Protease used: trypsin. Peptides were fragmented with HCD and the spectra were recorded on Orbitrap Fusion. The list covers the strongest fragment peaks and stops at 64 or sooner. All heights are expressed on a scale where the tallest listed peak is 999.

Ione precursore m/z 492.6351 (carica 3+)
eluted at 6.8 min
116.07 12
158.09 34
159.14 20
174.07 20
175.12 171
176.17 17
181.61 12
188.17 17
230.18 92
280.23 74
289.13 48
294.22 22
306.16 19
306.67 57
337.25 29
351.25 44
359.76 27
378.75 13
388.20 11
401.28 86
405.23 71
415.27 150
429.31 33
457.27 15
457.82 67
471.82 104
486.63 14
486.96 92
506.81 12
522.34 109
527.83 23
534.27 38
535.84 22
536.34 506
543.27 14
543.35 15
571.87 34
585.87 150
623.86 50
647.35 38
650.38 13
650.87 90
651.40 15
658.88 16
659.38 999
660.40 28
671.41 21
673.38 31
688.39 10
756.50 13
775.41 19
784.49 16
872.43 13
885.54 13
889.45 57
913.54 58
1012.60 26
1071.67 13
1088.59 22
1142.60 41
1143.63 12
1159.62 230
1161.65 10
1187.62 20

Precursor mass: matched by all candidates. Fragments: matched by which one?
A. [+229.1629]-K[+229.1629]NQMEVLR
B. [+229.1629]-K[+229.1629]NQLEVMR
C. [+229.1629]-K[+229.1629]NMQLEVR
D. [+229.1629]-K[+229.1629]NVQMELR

It is B, [+229.1629]-K[+229.1629]NQLEVMR.

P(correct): 99%
Interpreted peaks: 158.09 (y1-NH3) | 175.12 (y1) | 289.13 (y2-NH3) | 306.16 (y2) | 351.25 (b2++) | 388.20 (y3-NH3) | 405.23 (y3) | 415.27 (b3++) | 471.82 (b4++) | 486.63 (p-H2O+++) | 486.96 (p-NH3+++) | 527.83 (b5-NH3++) | 534.27 (y4) | 536.34 (b5++) | 585.87 (b6++) | 647.35 (y5) | 651.40 (b7++) | 775.41 (y6) | 872.43 (y7-NH3) | 889.45 (y7) | 1071.67 (b5)